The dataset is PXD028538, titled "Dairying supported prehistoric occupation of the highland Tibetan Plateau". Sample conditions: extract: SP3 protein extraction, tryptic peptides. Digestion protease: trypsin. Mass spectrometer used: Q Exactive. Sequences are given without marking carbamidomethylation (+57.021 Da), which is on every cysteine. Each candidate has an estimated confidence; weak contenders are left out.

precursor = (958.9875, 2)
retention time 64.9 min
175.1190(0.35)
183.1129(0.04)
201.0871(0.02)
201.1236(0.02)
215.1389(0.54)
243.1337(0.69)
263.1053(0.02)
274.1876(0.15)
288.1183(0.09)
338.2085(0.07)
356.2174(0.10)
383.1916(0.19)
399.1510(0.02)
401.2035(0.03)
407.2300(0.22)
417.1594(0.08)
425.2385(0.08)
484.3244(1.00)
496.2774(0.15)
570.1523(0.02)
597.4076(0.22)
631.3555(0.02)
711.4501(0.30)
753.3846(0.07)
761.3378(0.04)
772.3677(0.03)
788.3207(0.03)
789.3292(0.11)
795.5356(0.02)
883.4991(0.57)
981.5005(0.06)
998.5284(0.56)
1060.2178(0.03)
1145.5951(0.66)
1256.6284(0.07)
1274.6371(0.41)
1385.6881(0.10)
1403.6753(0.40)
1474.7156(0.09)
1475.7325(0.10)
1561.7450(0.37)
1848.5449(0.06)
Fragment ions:
175.1190,y1
183.1129,int. LS-H2O
201.0871,int. AQ[Deamidated]
201.1236,int. LS
215.1389,a2
243.1337,b2
274.1876,y2
288.1183,int. SAQ[Deamidated]
338.2085,b3-H2O
356.2174,b3
401.2035,int. LSAQ[Deamidated]
417.1594,int. SAQ[Deamidated]E
425.2385,b4-H2O
484.3244,y4
496.2774,b5-H2O
597.4076,y5
711.4501,y6
772.3677,b7
883.4991,y8
981.5005,y9-NH3
998.5284,y9
1145.5951,y10
1256.6284,y11-H2O
1274.6371,y11
1403.6753,y12
1474.7156,y13
1561.7450,y14
Candidate: EILSAQ[Deamidated]EFDGDNLPIVR [very high]
Formula: C84H133N21O30; Calculated mass: 1915.9527 Da; Matched intensity: 87%; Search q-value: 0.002